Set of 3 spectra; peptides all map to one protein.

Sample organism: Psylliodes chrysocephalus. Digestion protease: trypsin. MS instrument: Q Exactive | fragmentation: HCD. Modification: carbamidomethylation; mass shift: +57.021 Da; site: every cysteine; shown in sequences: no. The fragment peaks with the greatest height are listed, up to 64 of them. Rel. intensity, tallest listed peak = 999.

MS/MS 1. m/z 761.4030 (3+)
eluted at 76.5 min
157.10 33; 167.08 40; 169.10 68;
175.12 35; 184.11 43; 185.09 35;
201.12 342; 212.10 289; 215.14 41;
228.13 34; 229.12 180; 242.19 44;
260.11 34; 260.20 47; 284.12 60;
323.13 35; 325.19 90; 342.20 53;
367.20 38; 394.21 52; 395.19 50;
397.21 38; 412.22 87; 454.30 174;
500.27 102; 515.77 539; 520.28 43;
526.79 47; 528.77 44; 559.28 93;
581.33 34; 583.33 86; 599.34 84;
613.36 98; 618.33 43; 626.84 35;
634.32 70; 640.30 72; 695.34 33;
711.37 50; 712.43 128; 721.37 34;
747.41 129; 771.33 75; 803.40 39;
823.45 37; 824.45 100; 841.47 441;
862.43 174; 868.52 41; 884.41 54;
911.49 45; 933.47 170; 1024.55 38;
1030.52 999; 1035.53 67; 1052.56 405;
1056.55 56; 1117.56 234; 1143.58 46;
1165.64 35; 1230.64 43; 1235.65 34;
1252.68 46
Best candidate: DILKELEPNLSPADLNEMIK (very high, 99%)
Labelled peaks:
157.10,int. SP-28
167.08,int. SP-18
169.10,int. PA
184.11,int. PN-28
185.09,int. SP
201.12,a2
212.10,int. PN
228.13,int. NL
229.12,b2
242.19,y2-18
260.20,y2
284.12,int. PAD
325.19,int. PNL
342.20,b3
397.21,int. PADL
412.22,int. PNLS
500.27,int. KELE
515.77,y9(2+)
520.28,y4
526.79,b9(2+)
559.28,y10(2+)
581.33,b5-18
583.33,b10(2+)
599.34,b5
618.33,b11-17(2+)
626.84,b11(2+)
634.32,y5
640.30,int. PADLNE
721.37,y13(2+)
747.41,y6
823.45,b7-18
841.47,b7
862.43,y7
933.47,y8
1030.52,y9
1035.53,b9-17
1052.56,b9
1117.56,y10
1165.64,b10
1230.64,y11
1235.65,b11-17
1252.68,b11

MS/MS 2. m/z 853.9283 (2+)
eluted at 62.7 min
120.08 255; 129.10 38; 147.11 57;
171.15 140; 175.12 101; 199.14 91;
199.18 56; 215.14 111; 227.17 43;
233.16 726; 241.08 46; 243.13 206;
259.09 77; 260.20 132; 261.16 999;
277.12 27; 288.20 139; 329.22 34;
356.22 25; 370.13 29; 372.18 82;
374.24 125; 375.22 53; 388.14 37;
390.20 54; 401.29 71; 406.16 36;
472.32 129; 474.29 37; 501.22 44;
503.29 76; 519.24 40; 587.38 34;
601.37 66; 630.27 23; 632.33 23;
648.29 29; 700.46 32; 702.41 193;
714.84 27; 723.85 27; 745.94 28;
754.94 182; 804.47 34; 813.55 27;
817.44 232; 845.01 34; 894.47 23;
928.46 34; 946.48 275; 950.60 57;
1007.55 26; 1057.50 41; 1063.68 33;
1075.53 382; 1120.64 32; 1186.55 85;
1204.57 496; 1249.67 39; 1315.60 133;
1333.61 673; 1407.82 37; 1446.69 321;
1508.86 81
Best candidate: FLIEEEEDTEAILR (very high, 99%)
Labelled peaks:
120.08,imm F
175.12,y1
199.18,int. LI-28
215.14,int. IE-28
227.17,int. LI
233.16,a2
241.08,int. EE-18
243.13,int. IE
259.09,int. EE
261.16,b2
288.20,y2
356.22,int. LIE
370.13,int. EEE-18
372.18,int. IEE
374.24,b3
388.14,int. EEE
401.29,y3
472.32,y4
501.22,int. IEEE
503.29,b4
601.37,y5
632.33,b5
702.41,y6
714.84,y12-18(2+)
723.85,y12(2+)
817.44,y7
928.46,y8-18
946.48,y8
1075.53,y9
1186.55,y10-18
1204.57,y10
1315.60,y11-18
1333.61,y11
1446.69,y12

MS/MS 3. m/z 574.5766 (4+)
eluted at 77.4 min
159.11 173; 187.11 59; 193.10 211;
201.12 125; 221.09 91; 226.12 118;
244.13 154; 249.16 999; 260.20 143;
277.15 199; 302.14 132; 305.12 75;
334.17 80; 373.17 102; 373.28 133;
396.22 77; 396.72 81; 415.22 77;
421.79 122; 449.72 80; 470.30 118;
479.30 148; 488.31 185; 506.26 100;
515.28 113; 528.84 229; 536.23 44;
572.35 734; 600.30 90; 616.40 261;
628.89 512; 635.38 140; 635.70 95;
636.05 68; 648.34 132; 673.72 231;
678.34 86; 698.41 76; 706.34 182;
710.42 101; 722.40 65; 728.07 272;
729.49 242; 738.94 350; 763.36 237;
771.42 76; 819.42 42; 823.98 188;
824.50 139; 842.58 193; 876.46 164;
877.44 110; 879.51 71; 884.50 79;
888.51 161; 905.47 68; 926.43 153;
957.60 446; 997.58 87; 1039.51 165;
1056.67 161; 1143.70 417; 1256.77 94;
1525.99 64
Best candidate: LYDKEGLGYISVDLLKDILK (very high, 99%)
Labelled peaks:
159.11,int. SV-28
187.11,int. SV
193.10,int. GY-28
201.12,int. IS
221.09,int. GY
244.13,int. DK
249.16,a2
260.20,y2
277.15,b2
302.14,int. SVD
334.17,int. LGY
373.17,int. DKE
373.28,y3
415.22,int. ISVD
421.79,y7(2+)
470.30,y4-18
479.30,y8(2+)
488.31,y4
528.84,y9(2+)
536.23,int. YDKE
572.35,y10(2+)
616.40,y5
628.89,y11(2+)
635.38,y17(3+)
673.72,y18(3+)
678.34,a6
706.34,b6
710.42,y12(2+)
728.07,y19(3+)
729.49,y6
738.94,y13(2+)
819.42,b7
823.98,y15(2+)
842.58,y7
876.46,b8
879.51,y16-18(2+)
888.51,y16(2+)
957.60,y8
1039.51,b9
1056.67,y9
1143.70,y10
1256.77,y11

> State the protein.
EF-hand domain-containing protein (PSYICH_LOCUS10773, A0A9P0D503).

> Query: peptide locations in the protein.
FLIEEEEDTEAILR (90-103), LYDKEGLGYISVDLLKDILK (111-130), DILKELEPNLSPADLNEMIK (127-146).

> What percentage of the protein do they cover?
The covered part amounts to 50 of 167 residues (30%).